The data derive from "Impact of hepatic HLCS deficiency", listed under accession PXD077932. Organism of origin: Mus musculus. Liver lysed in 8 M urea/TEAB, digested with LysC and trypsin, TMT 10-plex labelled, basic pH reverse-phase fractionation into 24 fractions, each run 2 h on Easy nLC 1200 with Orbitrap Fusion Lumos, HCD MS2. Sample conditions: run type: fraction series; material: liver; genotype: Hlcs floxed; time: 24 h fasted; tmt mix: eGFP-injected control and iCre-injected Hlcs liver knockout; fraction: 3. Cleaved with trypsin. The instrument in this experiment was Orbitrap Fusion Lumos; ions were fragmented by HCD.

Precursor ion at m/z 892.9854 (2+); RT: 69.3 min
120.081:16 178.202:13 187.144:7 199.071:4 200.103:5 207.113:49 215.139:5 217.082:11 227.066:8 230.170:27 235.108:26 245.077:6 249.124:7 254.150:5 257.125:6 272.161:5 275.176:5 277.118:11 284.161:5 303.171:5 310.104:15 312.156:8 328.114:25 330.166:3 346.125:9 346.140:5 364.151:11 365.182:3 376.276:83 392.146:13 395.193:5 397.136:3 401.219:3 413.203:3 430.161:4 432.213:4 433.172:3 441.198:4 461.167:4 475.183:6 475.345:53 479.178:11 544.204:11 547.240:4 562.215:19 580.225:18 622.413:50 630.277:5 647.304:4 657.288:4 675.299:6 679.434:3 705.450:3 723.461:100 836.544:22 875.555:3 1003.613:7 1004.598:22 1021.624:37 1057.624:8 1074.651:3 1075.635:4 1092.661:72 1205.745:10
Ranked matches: {"SFEDTIAQGITFVK[+229.1629]": "99%"}
Theoretical neutral mass: 1783.9559 Da | Explained intensity: 87% | Backbone bonds with an ion: 11 of 13 | Source protein: Thioredoxin domain-containing protein 5 (Txndc5, Q91W90) | Protein positions: 316-329 | Organism: Mus musculus | Order not shown by the fragments: S1-F2, Q8-G9
Ion assignments: [(120.08, "imm(F)"), (187.14, "internal TI-28"), (199.07, "internal DT-18"), (200.10, "internal AQ"), (207.11, "a(2)"), (215.14, "internal TI"), (217.08, "internal DT"), (227.07, "internal ED-18"), (230.17, "whole tag"), (235.11, "b(2)"), (245.08, "internal ED"), (249.12, "internal TF"), (254.15, "internal GIT-18"), (257.13, "internal AQG"), (272.16, "internal GIT"), (277.12, "internal FE"), (312.16, "internal DTI-18"), (328.11, "internal EDT-18"), (330.17, "internal DTI"), (346.13, "internal EDT"), (346.14, "b(3)-18"), (364.15, "b(3)"), (376.28, "y(1)"), (392.15, "internal FED"), (461.17, "b(4)-18"), (475.35, "y(2)"), (479.18, "b(4)"), (562.22, "b(5)-18"), (580.23, "b(5)"), (622.41, "y(3)"), (675.30, "b(6)-18"), (705.45, "y(4)-18"), (723.46, "y(4)"), (836.54, "y(5)"), (875.56, "y(6)-18"), (1003.61, "y(7)-18"), (1004.60, "y(7)-17"), (1021.62, "y(7)"), (1074.65, "y(8)-18"), (1075.64, "y(8)-17"), (1092.66, "y(8)"), (1205.75, "y(9)")]